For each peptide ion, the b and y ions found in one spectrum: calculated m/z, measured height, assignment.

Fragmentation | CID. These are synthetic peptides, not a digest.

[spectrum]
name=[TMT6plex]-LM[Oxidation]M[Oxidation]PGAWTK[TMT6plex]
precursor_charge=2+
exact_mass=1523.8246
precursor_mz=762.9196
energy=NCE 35
# m/z | Intensity [%] | Annotation
343.25 | 29 | b1
376.28 | 43 | y1
477.32 | 43 | y2
490.29 | 29 | b2
637.33 | 29 | b3
663.40 | 43 | y3
734.44 | 29 | y4
862.44 | 14 | b6
888.51 | 100 | y6
1035.55 | 14 | y7
1048.52 | 14 | b7
1149.56 | 14 | b8
1182.58 | 14 | y8

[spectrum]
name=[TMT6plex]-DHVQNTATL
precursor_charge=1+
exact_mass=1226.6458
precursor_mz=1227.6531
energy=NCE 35
# m/z | Intensity [%] | Annotation
345.20 | 4 | b1
482.26 | 30 | b2
581.32 | 62 | b3
647.34 | 2 | y6
709.38 | 51 | b4
746.40 | 2 | y7
823.43 | 63 | b5
883.46 | 45 | y8
924.47 | 40 | b6
995.51 | 100 | b7
1096.56 | 66 | b8

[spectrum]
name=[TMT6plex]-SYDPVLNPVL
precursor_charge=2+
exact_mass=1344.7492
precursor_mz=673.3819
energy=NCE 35
# m/z | Intensity [%] | Annotation
231.17 | 1 | y2
328.22 | 40 | y3
442.27 | 24 | y4
480.27 | 2 | b2
555.35 | 9 | y5
595.29 | 5 | b3
751.47 | 4 | y7
791.41 | 17 | b5
866.50 | 2 | y8
904.50 | 42 | b6
1018.54 | 100 | b7
1115.59 | 1 | b8

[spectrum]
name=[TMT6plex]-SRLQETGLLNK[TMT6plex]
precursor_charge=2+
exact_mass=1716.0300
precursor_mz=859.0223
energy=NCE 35
# m/z | Intensity [%] | Annotation
317.20 | 3 | b1
376.28 | 52 | y1
473.30 | 38 | b2
490.32 | 55 | y2
501.28 | 5 | b7(2+)
557.82 | 10 | b8(2+)
586.39 | 8 | b3
603.40 | 44 | y3
614.37 | 10 | b9(2+)
622.87 | 3 | y9(2+)
671.39 | 29 | b10(2+)
700.92 | 12 | y10(2+)
714.45 | 22 | b4
716.49 | 15 | y4
773.51 | 54 | y5
843.49 | 100 | b5
874.56 | 96 | y6
944.54 | 9 | b6
1001.56 | 11 | b7
1003.60 | 20 | y7
1114.64 | 37 | b8
1131.66 | 14 | y8
1227.73 | 44 | b9
1244.74 | 44 | y9
1341.77 | 52 | b10
1400.84 | 3 | y10

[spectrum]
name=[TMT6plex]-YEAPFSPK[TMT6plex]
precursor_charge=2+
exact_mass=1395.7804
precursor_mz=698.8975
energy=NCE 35
# m/z | Intensity [%] | Annotation
354.22 | 2 | y4(2+)
376.28 | 16 | y1
393.23 | 16 | b1
402.74 | 2 | y5(2+)
438.26 | 2 | y6(2+)
473.33 | 80 | y2
522.28 | 59 | b2
560.36 | 22 | y3
593.31 | 100 | b3
690.37 | 21 | b4
707.43 | 5 | y4
804.48 | 99 | y5
837.43 | 19 | b5
875.52 | 39 | y6
924.47 | 40 | b6
1004.56 | 15 | y7
1021.52 | 5 | b7

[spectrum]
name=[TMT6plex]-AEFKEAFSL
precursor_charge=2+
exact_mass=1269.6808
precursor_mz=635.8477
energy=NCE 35
# m/z | Intensity [%] | Annotation
219.13 | 12 | y2
301.21 | 6 | b1
347.69 | 5 | y6(2+)
353.21 | 2 | b4(2+)
366.20 | 12 | y3
417.73 | 2 | b5(2+)
437.24 | 2 | y4
453.25 | 14 | b6(2+)
485.75 | 3 | y8(2+)
526.78 | 90 | b7(2+)
566.28 | 6 | y5
570.30 | 100 | b8(2+)
705.41 | 13 | b4
834.46 | 9 | b5
905.49 | 34 | b6
970.49 | 7 | y8
1052.56 | 33 | b7

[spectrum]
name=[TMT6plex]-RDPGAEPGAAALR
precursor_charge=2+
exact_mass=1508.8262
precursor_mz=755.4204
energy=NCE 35
# m/z | Intensity [%] | Annotation
386.27 | 9 | b1
428.24 | 1 | y9(2+)
430.28 | 1 | y4
501.31 | 44 | y5
540.79 | 3 | b9(2+)
576.30 | 7 | b10(2+)
611.82 | 9 | b11(2+)
655.37 | 46 | b4
668.36 | 6 | b12(2+)
726.41 | 6 | b5
784.43 | 2 | y8
855.45 | 26 | b6
912.49 | 2 | y10
1009.54 | 100 | y11
1124.57 | 8 | y12
1151.60 | 1 | b10
1222.64 | 2 | b11
1335.72 | 6 | b12

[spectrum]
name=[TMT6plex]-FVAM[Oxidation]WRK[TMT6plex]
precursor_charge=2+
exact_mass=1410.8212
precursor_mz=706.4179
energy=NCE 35
# m/z | Intensity [%] | Annotation
376.28 | 100 | y1
377.24 | 76 | b1
433.25 | 3 | y4(2+)
468.77 | 4 | y5(2+)
476.31 | 55 | b2
518.78 | 10 | b6(2+)
532.38 | 15 | y2
547.34 | 29 | b3
694.38 | 12 | b4
718.46 | 22 | y3
865.49 | 10 | y4
880.46 | 6 | b5
936.53 | 35 | y5
1035.60 | 42 | y6
1036.56 | 52 | b6

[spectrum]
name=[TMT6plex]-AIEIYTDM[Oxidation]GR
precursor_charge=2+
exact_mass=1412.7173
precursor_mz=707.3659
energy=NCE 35
# m/z | Intensity [%] | Annotation
232.14 | 10 | y2
298.13 | 2 | y5(2+)
301.21 | 10 | b1
379.18 | 31 | y3
379.66 | 3 | y6(2+)
414.29 | 8 | b2
494.20 | 2 | y4
543.33 | 21 | b3
557.27 | 3 | y9(2+)
595.25 | 2 | y5
656.42 | 22 | b4
758.31 | 16 | y6
819.48 | 11 | b5
871.40 | 11 | y7
920.53 | 7 | b6
1000.44 | 8 | y8
1035.56 | 100 | b7
1113.52 | 9 | y9
1182.59 | 26 | b8
1239.61 | 4 | b9